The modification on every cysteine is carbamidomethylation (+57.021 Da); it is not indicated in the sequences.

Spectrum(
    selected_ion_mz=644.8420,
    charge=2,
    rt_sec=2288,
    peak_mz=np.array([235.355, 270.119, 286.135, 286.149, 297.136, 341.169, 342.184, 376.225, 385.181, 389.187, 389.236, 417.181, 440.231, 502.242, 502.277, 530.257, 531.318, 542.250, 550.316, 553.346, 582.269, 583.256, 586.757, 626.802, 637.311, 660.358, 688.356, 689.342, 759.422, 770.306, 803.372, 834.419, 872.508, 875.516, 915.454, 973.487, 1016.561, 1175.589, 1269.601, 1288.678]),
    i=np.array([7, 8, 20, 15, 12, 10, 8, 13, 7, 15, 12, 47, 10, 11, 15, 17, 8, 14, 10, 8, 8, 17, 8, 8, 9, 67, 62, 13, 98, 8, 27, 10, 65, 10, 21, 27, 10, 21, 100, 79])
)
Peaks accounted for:
759.422	y7
1288.678	precursor
660.358	y6
872.508	y8
417.181	b4
1175.589	y11
286.135	b3
530.257	b5
389.187	a4
502.277	y9(2+)
531.318	y5
Likeliest peptide: LGDMLVEGVVEK
Estimated confidence: 0.99
Next best: none
Formula: C56H97N13O19S
Monoisotopic mass: 1287.6744 Da
Precursor mass error: -3.9 ppm
Intensity explained: 48%
Backbone bonds with an ion: 6 of 11
Protein match: Parvulin-like PPIase (CCNA_03163, A0A0H3CAX1)
Position in protein: 118-129
Precursor neutral mass: 1287.669 Da
Termini: one end was not made by the enzyme

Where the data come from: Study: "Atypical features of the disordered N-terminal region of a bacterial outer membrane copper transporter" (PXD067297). The sample comes from Caulobacter vibrioides NA1000. The sample: strain: NA1000; medium: PYE. Digestion enzyme: trypsin. The measurements were made on timsTOF Pro.